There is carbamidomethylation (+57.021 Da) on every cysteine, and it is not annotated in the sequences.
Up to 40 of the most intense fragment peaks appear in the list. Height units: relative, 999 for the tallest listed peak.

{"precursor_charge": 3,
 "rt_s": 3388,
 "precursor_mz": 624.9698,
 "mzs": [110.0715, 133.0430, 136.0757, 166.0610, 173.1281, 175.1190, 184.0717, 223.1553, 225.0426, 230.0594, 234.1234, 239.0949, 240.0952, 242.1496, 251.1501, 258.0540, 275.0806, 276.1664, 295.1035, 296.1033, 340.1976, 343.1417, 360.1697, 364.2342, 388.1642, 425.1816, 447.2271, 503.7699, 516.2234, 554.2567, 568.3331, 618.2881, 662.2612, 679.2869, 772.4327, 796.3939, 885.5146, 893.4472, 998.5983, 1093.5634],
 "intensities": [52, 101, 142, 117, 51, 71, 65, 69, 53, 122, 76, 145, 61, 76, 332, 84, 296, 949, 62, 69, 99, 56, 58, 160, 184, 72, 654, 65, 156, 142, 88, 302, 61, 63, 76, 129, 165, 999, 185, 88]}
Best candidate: CNIQYTSLPK[+114.0429]YDTR
Certainty: 99%
Other possibilities: nothing close
Modifications: a diglycine remnant of ubiquitin on K10
Chemical formula: C80H125N23O27S
Intensity explained: 69%
Backbone bonds with an ion: 11 of 13
Order taken from the database: C1-N2, Y11-D12
Fragment annotation: 175.1190 = y1, 276.1664 = y2, 554.2567 = y4, 796.3939 = y5, 893.4472 = y6, 447.2271 = y6(2+), 503.7699 = y7(2+), 1093.5634 = y8, 275.0806 = b2, 388.1642 = b3, 516.2234 = b4, 679.2869 = b5, 258.0540 = b2-17, 662.2612 = b5-17, 133.0430 = a1, 360.1697 = a3, 242.1496 = internal-IQ, 340.1976 = internal-PK[+114.0429], 618.2881 = internal-PK[+114.0429]YD, 136.0757 = immonium Y

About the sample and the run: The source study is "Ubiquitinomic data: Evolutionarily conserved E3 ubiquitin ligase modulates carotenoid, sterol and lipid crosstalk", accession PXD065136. This one is from Phaffia rhodozyma. Proteins were proteolysed with trypsin. Precursors were fragmented using HCD; instrument: Q Exactive HF-X.